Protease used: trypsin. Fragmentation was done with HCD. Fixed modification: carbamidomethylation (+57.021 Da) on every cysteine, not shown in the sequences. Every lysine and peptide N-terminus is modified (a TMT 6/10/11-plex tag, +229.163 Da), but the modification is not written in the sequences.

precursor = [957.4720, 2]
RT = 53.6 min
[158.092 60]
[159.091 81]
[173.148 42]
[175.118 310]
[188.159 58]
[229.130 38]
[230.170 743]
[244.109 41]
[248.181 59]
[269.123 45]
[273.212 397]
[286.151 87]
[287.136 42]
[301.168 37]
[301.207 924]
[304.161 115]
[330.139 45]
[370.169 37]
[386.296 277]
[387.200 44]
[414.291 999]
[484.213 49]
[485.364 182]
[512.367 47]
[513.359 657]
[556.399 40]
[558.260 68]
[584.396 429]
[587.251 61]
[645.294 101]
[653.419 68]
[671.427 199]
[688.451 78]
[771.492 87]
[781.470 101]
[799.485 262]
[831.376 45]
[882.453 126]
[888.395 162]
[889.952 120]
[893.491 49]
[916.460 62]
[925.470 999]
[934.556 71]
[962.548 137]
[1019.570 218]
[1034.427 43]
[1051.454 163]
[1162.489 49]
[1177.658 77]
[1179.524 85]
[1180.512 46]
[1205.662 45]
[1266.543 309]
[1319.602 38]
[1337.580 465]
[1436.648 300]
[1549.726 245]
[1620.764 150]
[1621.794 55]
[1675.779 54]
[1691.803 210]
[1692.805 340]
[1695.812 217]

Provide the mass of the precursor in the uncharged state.
First m/z − 1.00728, then × 2: 1912.929 Da.

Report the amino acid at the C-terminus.
Arginine (R)

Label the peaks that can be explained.
414.29  b2
925.47  p-CH4SO^2+
301.21  b1
230.17  whole tag
513.36  b3
1337.58  y12-CH4SO
584.40  b4
273.21  a1
175.12  y1
1266.54  y11-CH4SO
1436.65  y13-CH4SO
386.30  a2
799.49  b6
1549.73  y14-CH4SO
1019.57  b8
671.43  b5
485.36  a3
1051.45  y9-CH4SO
888.40  y8-CH4SO
962.55  b7
304.16  y2
645.29  y6-CH4SO
781.47  b6-H2O
771.49  a6
286.15  y2-H2O
159.09  imm W
934.56  a7
653.42  b5-H2O
558.26  y5-CH4SO
158.09  y1-NH3
831.38  y7-CH4SO
387.20  y3-CH4SO
287.14  y2-NH3
244.11  GW internal
556.40  a4

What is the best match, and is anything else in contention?
#1 ALVASQYGWSGNM(+15.99)ER - probable

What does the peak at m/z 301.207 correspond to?
Identity of m/z 301.207: b1 - the first residue (A), charge 1+.

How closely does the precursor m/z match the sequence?
Calculated m/z: 957.4725; error: -0.5 ppm.